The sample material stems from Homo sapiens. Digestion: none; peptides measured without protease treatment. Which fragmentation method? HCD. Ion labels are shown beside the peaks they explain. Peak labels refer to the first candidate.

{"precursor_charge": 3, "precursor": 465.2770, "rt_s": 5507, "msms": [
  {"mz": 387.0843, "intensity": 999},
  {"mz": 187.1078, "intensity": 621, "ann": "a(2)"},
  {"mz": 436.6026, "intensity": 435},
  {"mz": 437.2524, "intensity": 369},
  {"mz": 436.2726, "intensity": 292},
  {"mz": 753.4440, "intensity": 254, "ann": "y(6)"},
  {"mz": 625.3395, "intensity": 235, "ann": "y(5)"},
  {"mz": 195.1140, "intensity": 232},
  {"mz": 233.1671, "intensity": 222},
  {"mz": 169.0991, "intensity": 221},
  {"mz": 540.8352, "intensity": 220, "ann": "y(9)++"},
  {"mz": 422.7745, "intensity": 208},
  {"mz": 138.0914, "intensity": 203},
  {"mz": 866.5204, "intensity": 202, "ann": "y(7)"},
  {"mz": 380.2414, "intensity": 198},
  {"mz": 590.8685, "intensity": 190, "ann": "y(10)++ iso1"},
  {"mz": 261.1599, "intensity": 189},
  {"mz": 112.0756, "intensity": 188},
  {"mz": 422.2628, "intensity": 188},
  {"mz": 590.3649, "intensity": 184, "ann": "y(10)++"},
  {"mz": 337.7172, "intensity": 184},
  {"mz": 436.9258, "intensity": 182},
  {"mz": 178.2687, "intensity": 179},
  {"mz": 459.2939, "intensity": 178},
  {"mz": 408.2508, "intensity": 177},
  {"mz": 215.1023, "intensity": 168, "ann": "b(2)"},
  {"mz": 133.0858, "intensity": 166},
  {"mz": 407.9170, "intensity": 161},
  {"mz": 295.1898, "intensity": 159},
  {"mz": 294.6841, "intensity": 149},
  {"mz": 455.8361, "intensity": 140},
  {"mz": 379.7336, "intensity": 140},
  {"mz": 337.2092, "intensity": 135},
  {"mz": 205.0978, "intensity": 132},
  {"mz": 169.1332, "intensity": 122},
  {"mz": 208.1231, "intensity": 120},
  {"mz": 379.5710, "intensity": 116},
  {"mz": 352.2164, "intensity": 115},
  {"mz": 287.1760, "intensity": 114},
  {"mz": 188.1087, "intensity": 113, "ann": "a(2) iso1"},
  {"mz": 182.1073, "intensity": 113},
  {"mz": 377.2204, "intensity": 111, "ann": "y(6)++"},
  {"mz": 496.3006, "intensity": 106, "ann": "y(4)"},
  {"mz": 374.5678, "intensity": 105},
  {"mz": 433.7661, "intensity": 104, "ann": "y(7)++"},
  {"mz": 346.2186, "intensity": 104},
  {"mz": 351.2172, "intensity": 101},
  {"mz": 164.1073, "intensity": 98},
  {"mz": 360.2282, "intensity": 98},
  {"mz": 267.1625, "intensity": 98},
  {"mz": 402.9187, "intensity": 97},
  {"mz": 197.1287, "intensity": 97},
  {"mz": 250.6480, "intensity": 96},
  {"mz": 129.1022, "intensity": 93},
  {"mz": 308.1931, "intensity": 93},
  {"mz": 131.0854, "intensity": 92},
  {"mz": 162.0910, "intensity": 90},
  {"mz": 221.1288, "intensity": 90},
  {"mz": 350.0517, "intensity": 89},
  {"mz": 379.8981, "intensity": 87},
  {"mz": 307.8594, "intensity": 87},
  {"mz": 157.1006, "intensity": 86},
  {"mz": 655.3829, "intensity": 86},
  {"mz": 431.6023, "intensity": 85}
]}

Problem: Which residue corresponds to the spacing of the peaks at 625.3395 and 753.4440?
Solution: For a gap of 128.1045, the match is lysine (K), with residue mass 128.0950.

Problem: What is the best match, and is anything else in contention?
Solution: DVVTLLKEAIHR 99%

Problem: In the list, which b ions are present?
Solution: b2.

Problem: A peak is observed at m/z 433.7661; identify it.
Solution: The ion y(7)++ gives the peak at m/z 433.7661; it corresponds to the last 7 residues (LKEAIHR), charge 2+.

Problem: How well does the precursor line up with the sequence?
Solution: By calculation the m/z is 465.2769, which means an error of +0.2 ppm.